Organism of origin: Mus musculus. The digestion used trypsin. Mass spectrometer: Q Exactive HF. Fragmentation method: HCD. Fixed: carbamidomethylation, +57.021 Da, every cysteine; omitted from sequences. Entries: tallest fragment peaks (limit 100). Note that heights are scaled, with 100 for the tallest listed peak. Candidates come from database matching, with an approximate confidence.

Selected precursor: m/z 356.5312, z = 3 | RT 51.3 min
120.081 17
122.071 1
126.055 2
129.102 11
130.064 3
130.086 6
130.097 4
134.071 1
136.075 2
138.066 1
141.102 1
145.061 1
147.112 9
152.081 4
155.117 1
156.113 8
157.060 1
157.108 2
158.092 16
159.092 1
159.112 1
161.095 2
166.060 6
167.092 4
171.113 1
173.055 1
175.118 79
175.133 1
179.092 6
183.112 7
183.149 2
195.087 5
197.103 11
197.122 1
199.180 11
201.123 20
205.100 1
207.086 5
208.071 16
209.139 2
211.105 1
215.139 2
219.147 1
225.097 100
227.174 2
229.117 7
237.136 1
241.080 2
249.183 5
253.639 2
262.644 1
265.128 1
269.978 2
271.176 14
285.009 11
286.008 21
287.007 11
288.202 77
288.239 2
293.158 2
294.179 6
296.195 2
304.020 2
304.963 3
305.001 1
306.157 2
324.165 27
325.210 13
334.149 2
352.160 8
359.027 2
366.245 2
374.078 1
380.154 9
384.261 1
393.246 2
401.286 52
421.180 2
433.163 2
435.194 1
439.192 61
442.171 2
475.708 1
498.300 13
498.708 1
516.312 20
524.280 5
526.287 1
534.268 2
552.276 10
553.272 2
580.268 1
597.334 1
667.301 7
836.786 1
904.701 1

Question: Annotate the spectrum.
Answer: 175.12 is y1 +R | 288.20 is y2 +L | 401.29 is y3 +L | 516.31 is y4 +D | 225.10 is b2 +SH | 324.17 is b3 +V | 439.19 is b4 +D | 552.28 is b5 +L | 667.30 is b6 +D | 157.11 is y1-H2O | 158.09 is y1-NH3 | 271.18 is y2-NH3 | 384.26 is y3-NH3 | 498.30 is y4-H2O | 207.09 is b2-H2O | 306.16 is b3-H2O | 421.18 is b4-H2O | 534.27 is b5-H2O | 197.10 is a2 | 524.28 is a5 | 199.18 is internal-LL-CO | 201.12 is internal-DL-CO | 209.14 is internal-HV-CO | 227.17 is internal-LL | 229.12 is internal-DL | 237.14 is internal-HV | 352.16 is internal-HVD

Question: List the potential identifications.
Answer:
1. SHVDLDLLR - firm, 99%

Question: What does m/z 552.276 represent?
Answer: mz=552.276; ion=b5; description=the first 5 residues (SHVDL), charge 1+